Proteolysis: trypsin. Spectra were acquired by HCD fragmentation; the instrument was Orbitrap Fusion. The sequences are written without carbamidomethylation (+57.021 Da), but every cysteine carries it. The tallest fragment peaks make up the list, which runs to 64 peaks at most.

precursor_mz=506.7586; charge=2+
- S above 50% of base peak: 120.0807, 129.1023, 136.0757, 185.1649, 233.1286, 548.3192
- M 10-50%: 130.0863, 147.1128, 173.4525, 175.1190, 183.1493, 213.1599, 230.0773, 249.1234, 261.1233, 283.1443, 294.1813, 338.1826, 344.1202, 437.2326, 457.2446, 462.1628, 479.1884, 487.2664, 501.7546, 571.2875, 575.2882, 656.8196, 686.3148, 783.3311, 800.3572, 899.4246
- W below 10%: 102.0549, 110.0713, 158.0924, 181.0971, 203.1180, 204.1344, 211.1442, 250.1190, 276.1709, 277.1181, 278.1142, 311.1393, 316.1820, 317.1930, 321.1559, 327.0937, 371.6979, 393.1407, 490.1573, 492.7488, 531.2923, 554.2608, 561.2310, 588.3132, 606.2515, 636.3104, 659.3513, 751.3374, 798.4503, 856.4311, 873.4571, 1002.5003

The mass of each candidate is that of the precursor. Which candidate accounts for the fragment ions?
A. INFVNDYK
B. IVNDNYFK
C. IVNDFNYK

B; IVNDNYFK.

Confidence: 99%
Labelled peaks: y1+ at 147.1128 | y2+ at 294.1813 | y3+ at 457.2446 | y4+ at 571.2875 | y5+ at 686.3148 | y6+ at 800.3572 | y7+ at 899.4246 | b2+ at 213.1599 | y1-H2O+ at 129.1023 | y1-NH3+ at 130.0863 | y2-H2O+ at 276.1709 | y4-NH3+ at 554.2608 | y6-NH3+ at 783.3311 | a2+ at 185.1649 | NDN internal at 344.1202 | DNY internal at 393.1407 | imm. F at 120.0807 | imm. Y at 136.0757